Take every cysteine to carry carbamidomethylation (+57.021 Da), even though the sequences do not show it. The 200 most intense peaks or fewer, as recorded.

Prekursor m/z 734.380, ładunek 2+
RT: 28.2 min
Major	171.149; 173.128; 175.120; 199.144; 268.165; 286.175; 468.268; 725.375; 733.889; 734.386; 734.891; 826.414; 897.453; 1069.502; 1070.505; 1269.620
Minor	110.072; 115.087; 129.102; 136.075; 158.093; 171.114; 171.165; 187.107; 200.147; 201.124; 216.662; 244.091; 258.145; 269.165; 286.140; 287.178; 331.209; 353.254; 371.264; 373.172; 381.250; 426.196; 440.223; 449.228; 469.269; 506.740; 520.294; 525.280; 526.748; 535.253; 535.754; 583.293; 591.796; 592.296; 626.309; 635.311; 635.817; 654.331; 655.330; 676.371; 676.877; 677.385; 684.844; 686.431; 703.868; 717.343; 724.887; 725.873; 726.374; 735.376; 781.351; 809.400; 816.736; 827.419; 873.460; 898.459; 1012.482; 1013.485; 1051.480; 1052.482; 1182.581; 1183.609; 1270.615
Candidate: VVSIGDATAADHGVR (0.99)
Modifications: none
Formula: C61H102N20O22
Calculated monoisotopic mass: 1466.7478 Da
Bond coverage: 13 of 14
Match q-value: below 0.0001
Protein match: Oxidoreductase (FRAAL3434, Q0RK80)
Taxon: Frankia alni
Peak assignments: 175.120: y1+, 331.209: y3+, 468.268: y4+, 583.293: y5+, 654.331: y6+, 725.375: y7+, 826.414: y8+, 897.453: y9+, 449.228: y9++, 1012.482: y10+, 506.740: y10++, 1069.502: y11+, 535.253: y11++, 1182.581: y12+, 591.796: y12++, 1269.620: y13+, 635.311: y13++, 684.844: y14++, 199.144: b2+, 286.175: b3+, 158.093: y1-NH3+, 440.223: y9-H2O++, 1051.480: y11-H2O+, 1052.482: y11-NH3+, 626.309: y13-H2O++, 268.165: b3-H2O+, 381.250: b4-H2O+, 171.149: a2+, 171.114: IG internal, 173.128: SI-CO internal, 187.107: VS internal, 201.124: SI internal, 244.091: GDA internal, 258.145: SIG internal, 286.140: IGD internal, 373.172: SIGD internal, 110.072: immonium H, 200.147: b2+ isotope, 269.165: b3-H2O+ isotope, 287.178: b3+ isotope, 469.269: y4+ isotope, 535.754: y11++ isotope, 592.296: y12++ isotope, 635.817: y13++ isotope, 655.330: y6+ isotope, 726.374: y7+ isotope, 827.419: y8+ isotope, 898.459: y9+ isotope, 1013.485: y10+ isotope, 1070.505: y11+ isotope, 1270.615: y13+ isotope

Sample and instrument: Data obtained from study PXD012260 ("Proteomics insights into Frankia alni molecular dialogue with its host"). This one is from Frankia alni ACN14a. The digest was prepared with trypsin. Instrument: Q Exactive.